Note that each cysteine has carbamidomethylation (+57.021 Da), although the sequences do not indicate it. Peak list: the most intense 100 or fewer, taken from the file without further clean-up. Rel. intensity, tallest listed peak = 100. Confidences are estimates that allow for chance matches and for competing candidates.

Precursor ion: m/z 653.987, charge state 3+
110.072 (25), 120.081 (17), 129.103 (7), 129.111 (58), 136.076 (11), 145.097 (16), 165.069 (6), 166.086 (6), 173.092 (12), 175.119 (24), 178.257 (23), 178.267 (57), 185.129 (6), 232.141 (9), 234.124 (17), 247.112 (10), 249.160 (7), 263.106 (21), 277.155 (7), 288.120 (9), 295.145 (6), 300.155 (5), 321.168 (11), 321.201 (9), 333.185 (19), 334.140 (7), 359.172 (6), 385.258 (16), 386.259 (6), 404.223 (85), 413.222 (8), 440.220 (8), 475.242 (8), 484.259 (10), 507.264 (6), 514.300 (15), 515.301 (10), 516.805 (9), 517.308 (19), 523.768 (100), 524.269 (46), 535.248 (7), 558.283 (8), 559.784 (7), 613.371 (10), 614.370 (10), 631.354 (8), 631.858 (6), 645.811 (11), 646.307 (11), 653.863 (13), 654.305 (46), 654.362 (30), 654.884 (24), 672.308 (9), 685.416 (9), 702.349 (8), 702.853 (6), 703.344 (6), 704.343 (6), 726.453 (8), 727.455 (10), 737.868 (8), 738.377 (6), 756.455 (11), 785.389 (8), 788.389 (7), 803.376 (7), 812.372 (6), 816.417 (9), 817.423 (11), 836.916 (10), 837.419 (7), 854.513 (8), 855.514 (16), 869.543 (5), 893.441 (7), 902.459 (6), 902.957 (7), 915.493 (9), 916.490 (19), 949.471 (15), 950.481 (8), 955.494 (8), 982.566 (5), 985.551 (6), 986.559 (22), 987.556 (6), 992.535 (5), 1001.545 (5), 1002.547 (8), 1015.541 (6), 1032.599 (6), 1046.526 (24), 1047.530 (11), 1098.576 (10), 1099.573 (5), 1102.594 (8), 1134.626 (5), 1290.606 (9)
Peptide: TADPTALGDYGLLHSTDGR
Confidence: near certain
Runners-up: none in contention
PTMs: none
Chemical formula: C83H130N24O31
Share of listed intensity explained: 18%
Backbone bonds with an ion: 13 of 18
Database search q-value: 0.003
From protein: Ribosome maturation factor RimM (rimM, Q2K381)
Position in protein: 29-47
Termini: one end was not made by the enzyme
Order taken from the database: T1-A2, G8-D9, G11-L12, S15-D17
Fragment annotation:
175.119 y1+
232.141 y2+
535.248 y5+
672.308 y6+
785.389 y7+
955.494 y9+
559.784 y10++
1290.606 y12+
645.811 y12++
702.349 y13++
737.868 y14++
788.389 y15++
836.916 y16++
558.283 y16+++
173.092 b2+
288.120 b3+
704.343 b14-H2O++
145.097 a2+
110.072 imm(H)
136.076 imm(Y)
646.307 y12++ 13C
702.853 y13++ 13C
738.377 y14++ 13C
837.419 y16++ 13C

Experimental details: The sample was obtained from Rhizobium etli CFN 42. Proteins were subjected to digestion with trypsin. The mass spectrometer used was LTQ, with HCD as the fragmentation method.